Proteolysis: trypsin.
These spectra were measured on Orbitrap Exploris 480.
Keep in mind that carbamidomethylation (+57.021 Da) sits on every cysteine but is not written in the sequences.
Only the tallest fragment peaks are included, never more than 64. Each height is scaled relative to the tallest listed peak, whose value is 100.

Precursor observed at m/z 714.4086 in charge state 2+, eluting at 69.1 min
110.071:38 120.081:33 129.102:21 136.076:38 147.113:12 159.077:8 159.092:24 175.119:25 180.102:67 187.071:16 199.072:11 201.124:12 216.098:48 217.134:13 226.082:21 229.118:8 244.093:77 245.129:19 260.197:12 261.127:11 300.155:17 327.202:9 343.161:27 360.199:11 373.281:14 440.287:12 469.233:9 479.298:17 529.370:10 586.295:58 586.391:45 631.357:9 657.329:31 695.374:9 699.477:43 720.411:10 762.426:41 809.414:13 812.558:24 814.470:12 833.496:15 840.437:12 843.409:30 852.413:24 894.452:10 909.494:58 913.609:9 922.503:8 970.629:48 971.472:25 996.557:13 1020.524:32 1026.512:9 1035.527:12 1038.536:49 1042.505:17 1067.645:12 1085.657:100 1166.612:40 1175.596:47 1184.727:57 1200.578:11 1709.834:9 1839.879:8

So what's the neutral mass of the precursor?
1426.803 Da, where the mass equals 2 times (m/z − 1.00728).

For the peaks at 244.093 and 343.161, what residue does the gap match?
The step is 99.068; valine (V) has residue mass 99.068 and matches it.

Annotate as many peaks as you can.
| m/z | ion |
|---|---|
| 129.102 | y1-H2O |
| 147.113 | y1 |
| 216.098 | a2 |
| 226.082 | b2-H2O |
| 244.093 | b2 |
| 260.197 | y2 |
| 327.202 | LGGV internal |
| 343.161 | b3 |
| 373.281 | y3 |
| 529.370 | y5 |
| 586.391 | y6 |
| 699.477 | y7 |
| 812.558 | y8 |
| 913.609 | y9 |
| 970.629 | y10 |
| 1067.645 | y11-H2O |
| 1085.657 | y11 |
| 1184.727 | y12 |

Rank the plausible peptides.
NEVDGTILGGVLLK - 99%

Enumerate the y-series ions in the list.
y1, y2, y3, y5, y6, y7, y8, y9, y10, y11 and y12.

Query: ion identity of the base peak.
The ion y11 gives the peak at m/z 1085.657; it corresponds to the last 11 residues (DGTILGGVLLK), charge 1+.

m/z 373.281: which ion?
m/z 373.281 is labelled y3, which refers to the last 3 residues (LLK), charge 1+.